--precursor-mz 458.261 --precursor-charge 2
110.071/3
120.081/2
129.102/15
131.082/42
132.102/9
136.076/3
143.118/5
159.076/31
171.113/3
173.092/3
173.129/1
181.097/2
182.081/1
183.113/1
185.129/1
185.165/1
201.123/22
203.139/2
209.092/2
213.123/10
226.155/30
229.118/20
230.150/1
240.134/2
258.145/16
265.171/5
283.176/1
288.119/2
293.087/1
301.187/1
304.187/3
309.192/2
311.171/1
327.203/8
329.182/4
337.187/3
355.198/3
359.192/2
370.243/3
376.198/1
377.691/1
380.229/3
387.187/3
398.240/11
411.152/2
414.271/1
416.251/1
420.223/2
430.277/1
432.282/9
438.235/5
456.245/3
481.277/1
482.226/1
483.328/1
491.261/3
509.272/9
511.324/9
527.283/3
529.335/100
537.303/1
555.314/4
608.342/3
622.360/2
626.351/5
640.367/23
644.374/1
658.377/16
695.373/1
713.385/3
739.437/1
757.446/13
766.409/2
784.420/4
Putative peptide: SAVEPKTAL
Reliability: near certain
Theoretical neutral mass: 914.5073 Da; Intensity explained: 80%; Bond coverage: 7 of 8; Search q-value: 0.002; Organism: Homo sapiens
Peaks accounted for: 529.335 = y5, 131.082 = a2, 159.076 = b2, 226.155 = internal PK, 640.367 = y6-H2O, 201.123 = internal VE-CO, 229.118 = internal VE, 658.377 = y6, 258.145 = b3, 757.446 = y7, 398.240 = internal PKTA, 511.324 = y5-H2O, 132.102 = y1, 432.282 = y4, 327.203 = internal PKT, 265.171 = y5^2, 143.118 = internal AV-CO, 784.420 = b8, 337.187 = internal EPK-H2O, 173.092 = internal TA, 713.385 = b7, 387.187 = b4, 355.198 = internal EPK, 171.113 = internal AV, 456.245 = internal EPKT, 304.187 = y3, 240.134 = b3-H2O, 203.139 = y2, 766.409 = b8-H2O, 359.192 = a4, 309.192 = internal PKT-H2O, 230.150 = a3, 695.373 = b7-H2O, 283.176 = internal KTA-H2O, 301.187 = internal KTA, 185.129 = y2-H2O, 739.437 = y7-H2O, 414.271 = y4-H2O

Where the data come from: The biological source of the sample is Homo sapiens. No protease was added before measurement. Data were collected with HCD fragmentation on Orbitrap Fusion Lumos.